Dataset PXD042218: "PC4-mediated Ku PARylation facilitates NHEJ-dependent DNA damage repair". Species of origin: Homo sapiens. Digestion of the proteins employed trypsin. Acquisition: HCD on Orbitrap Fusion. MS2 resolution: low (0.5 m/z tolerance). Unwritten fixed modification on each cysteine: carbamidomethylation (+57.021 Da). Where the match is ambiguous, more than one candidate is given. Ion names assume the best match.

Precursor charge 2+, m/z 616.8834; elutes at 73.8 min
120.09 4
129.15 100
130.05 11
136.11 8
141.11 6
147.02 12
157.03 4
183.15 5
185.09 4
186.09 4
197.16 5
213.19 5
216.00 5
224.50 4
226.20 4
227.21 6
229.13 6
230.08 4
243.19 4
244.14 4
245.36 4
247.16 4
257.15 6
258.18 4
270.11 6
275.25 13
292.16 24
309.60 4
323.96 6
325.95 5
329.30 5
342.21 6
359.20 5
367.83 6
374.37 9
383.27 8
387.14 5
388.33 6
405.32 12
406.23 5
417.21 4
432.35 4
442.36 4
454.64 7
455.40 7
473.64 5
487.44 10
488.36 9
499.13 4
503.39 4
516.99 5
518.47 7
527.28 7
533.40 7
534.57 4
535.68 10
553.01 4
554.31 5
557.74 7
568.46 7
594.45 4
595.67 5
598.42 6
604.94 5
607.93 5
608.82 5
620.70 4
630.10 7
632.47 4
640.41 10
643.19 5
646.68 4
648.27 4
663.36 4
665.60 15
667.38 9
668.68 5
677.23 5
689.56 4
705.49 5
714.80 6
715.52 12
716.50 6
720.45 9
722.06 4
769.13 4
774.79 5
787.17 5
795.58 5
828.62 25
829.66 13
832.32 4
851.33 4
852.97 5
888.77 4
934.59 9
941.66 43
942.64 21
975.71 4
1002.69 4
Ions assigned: 129.15: y1-H2O, 275.25: y2 or b2-NH3, 292.16: b2, 374.37: y3, 388.33: b3-NH3, 405.32: b3, 487.44: y4, 518.47: b4, 535.68: y9(2+), 598.42: y5-H2O, 715.52: y6, 716.50: y6 13C, 828.62: y7, 829.66: y7 13C, 941.66: y8, 942.64: y8 13C
Potential peptides:
#1 YKLLVELVQK | 99%
Modifications: none
Formula: C59H101N13O15
Explained intensity: 41%
Cleavages seen: 6 of 9
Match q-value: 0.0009
Organism: Homo sapiens
Measured neutral mass: 1231.752 Da